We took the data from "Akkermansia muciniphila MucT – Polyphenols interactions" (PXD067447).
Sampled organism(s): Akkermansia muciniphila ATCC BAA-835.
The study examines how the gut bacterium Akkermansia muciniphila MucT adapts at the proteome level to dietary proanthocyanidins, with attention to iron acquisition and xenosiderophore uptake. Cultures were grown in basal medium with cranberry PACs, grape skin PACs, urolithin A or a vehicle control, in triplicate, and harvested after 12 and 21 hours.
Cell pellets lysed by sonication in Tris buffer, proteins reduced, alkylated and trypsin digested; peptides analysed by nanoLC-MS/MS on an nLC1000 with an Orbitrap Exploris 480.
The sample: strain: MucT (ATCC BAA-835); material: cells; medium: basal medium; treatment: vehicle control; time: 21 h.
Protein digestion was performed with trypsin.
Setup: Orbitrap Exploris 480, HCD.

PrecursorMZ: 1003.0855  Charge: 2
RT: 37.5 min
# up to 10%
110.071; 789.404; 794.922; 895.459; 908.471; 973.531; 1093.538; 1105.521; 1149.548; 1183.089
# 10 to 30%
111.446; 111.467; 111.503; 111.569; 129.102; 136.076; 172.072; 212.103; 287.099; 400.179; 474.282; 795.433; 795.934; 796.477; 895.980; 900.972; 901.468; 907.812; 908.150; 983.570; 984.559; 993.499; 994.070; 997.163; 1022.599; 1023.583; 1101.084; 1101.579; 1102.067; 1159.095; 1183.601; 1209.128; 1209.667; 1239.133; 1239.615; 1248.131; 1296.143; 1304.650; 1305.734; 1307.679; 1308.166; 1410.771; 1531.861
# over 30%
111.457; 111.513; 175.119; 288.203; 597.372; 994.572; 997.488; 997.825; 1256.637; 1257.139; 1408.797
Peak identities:
m/z 175.119: y(1)+ +R
m/z 288.203: y(2)+ +L
m/z 474.282: y(3)+ +W
m/z 983.570: y(8)+
m/z 1209.667: y(10)+ +PE
m/z 1408.797: y(12)+ +AK
m/z 597.372: b(5)+
m/z 1022.599: b(9)+
m/z 994.070: precursor-H2O++
m/z 994.572: precursor-NH3++
Suggested sequence: RVLIDAKPEGLLPEWLR - strong, 90%
Molecular formula: C93H153N25O24
Mass error: +2.2 ppm
Explained intensity: 28%
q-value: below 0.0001
From protein: Chaperone protein HtpG (htpG, B2UP42)
Protein positions: 290-306
Organism: Akkermansia muciniphila
Observed mass: 2004.156 Da
Residues whose order the peaks leave open: R1-D5, A6-K7, P8-E9, G10-E14